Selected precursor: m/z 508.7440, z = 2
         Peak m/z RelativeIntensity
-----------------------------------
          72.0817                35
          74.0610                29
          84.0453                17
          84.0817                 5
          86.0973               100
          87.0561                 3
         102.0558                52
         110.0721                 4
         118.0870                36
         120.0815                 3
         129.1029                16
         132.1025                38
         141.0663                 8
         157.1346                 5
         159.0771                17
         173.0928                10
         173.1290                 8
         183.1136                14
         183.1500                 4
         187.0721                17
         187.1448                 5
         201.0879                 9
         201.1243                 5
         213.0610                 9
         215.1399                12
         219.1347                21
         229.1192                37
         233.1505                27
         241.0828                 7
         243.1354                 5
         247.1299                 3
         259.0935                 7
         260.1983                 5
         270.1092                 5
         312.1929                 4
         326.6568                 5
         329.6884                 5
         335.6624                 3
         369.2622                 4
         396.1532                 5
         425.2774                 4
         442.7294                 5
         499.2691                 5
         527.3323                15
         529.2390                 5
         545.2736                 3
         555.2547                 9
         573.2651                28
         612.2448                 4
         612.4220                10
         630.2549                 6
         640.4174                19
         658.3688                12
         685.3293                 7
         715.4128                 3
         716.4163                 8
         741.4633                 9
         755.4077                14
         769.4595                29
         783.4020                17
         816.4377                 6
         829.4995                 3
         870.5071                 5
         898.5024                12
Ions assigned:
  132.1025 y1 +L
  219.1347 y2 +S
  259.0935 b2 +EE
  396.1532 b3 +H
  630.2549 b5 +FS
  201.1243 y2-H2O
  241.0828 b2-H2O
  612.2448 b5-H2O
  102.0558 a1
  84.0453 imm E-H2O
  86.0973 imm L/I
  110.0721 imm H
  120.0815 imm F
Peptide: EEHFSPASL - 90%
Modified residues: none; Molecular formula: C45H65N11O16; Calculated mass: 1015.4611 Da; Share of listed intensity explained: 32%; Cleavages seen: 5 of 8; Species: Homo sapiens; Observed mass: 1015.473 Da; Stretches of unproven order: F4-S5, P6-A7
Probable second peptide in the scan: RVIGTLEEV [z=2] - y1 118.0870, y2 247.1299, b3 369.2622, b5 527.3323, b6 640.4174, b7 769.4595, b8 898.5024

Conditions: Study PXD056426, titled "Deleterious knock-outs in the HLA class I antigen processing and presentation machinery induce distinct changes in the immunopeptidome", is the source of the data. The sample originates from Homo sapiens. The study examines how knocking out single genes of the HLA class I antigen processing and presentation machinery (B2M, TAP1, TAP2, TAPBP, IRF2, PDIA3, ERAP1, GANAB, SPPL3, CANX, CALR) in isogenic HAP1 cells changes the presented immunopeptidome compared with wild type cells. Three biological replicates per clone were immunoprecipitated for HLA-I peptides and measured by DDA and DIA, alongside shotgun proteomics. The peptides were not produced by a protease digestion step. Tandem mass spectra were obtained on Q Exactive HF by means of HCD fragmentation.